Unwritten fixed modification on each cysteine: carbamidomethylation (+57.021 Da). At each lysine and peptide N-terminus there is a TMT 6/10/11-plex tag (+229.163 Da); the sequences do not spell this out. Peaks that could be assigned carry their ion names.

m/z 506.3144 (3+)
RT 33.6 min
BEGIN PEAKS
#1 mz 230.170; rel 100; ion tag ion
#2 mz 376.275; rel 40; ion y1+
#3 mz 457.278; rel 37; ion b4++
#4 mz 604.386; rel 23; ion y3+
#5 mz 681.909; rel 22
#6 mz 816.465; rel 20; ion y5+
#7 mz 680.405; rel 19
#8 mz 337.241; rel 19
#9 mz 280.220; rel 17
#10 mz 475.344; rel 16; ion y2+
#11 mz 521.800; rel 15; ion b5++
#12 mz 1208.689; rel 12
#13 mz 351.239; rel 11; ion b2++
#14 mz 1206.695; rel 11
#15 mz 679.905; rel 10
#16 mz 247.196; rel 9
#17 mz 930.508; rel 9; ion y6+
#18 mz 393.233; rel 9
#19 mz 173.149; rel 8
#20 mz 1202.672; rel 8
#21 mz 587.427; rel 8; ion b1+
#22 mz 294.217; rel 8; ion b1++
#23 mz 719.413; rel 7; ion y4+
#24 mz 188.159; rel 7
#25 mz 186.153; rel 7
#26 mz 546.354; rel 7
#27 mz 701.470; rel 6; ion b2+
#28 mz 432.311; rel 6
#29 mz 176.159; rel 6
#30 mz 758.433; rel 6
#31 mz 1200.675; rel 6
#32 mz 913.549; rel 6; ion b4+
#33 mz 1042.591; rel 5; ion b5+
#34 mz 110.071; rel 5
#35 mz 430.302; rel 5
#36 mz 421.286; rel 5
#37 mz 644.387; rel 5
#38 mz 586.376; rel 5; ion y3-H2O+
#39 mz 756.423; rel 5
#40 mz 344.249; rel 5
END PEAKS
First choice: KNPDEVK
P(correct): 99%
Modifications: only the fixed ones
Chemical formula: C59[13C]12H120N13[15N]3O19
Calculated monoisotopic mass: 1515.9229 Da
Matched intensity: 59%
Backbone bonds with an ion: 6 of 6
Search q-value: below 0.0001
Protein: Parvalbumin alpha (Pvalb, P32848)
Observed mass: 1515.921 Da
Order not fixed by the main ion series: none

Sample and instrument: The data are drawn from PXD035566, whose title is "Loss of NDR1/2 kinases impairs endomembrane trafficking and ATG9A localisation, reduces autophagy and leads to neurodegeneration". The sample under study is from Mus musculus. enzyme=trypsin. Mass spectrometer: Orbitrap Eclipse. Fragmentation method: HCD.